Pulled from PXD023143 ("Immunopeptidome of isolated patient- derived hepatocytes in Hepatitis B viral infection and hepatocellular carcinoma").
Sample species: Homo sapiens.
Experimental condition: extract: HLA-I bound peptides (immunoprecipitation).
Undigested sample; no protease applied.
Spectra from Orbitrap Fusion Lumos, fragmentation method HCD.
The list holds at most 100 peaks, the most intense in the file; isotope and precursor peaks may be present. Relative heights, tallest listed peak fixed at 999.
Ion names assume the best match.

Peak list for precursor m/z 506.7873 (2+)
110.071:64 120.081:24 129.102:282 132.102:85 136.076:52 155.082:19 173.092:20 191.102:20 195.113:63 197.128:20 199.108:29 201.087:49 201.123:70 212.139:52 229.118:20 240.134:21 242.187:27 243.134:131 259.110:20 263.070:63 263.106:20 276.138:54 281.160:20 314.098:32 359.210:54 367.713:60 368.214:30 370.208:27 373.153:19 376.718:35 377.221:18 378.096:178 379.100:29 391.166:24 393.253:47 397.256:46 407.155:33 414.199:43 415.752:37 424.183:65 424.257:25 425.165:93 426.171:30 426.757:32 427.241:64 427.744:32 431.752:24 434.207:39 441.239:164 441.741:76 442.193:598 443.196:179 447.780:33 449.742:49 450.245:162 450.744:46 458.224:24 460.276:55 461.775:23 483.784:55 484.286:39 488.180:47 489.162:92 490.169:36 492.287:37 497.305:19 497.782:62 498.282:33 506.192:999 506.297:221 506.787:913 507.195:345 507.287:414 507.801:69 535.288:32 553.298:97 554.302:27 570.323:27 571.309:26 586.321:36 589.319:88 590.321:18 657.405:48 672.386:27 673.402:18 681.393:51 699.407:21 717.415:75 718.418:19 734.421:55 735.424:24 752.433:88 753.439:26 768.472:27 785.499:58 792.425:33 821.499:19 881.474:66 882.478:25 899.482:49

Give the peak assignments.
132.102 = y1, 155.082 = a2, 243.134 = y2-H2O, 359.210 = y6^2+, 367.713 = b7-H2O^2+, 368.214 = b7-H2O^2+ isotope, 376.718 = b7^2+, 377.221 = b7^2+ isotope, 415.752 = y7^2+, 424.257 = b4, 441.239 = b8^2+, 441.741 = b8^2+ isotope, 458.224 = int(EKAE), 460.276 = y4, 497.782 = prec-H2O^2+, 498.282 = prec-H2O^2+ isotope, 506.787 = prec^2+, 507.287 = prec^2+ isotope, 535.288 = b5-H2O, 553.298 = b5, 554.302 = b5 isotope, 571.309 = y5-H2O, 589.319 = y5, 590.321 = y5 isotope, 681.393 = b6, 699.407 = y6-H2O, 717.415 = y6, 718.418 = y6 isotope, 734.421 = b7-H2O, 735.424 = b7-H2O isotope, 752.433 = b7, 753.439 = b7 isotope, 881.474 = b8, 882.478 = b8 isotope

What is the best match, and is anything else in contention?
1) (pyro)-QALKEKAEL [99%]

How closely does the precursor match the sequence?
m/z (calc) = 506.7873; error = 0.0 ppm.

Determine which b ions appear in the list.
b4, b5, b6, b7 and b8.

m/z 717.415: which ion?
What appears at m/z 717.415 is y6, namely the last 6 residues (KEKAEL), charge 1+.

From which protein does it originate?
Golgin subfamily A member 3 (GOLGA3, Q08378), residues 430 to 438.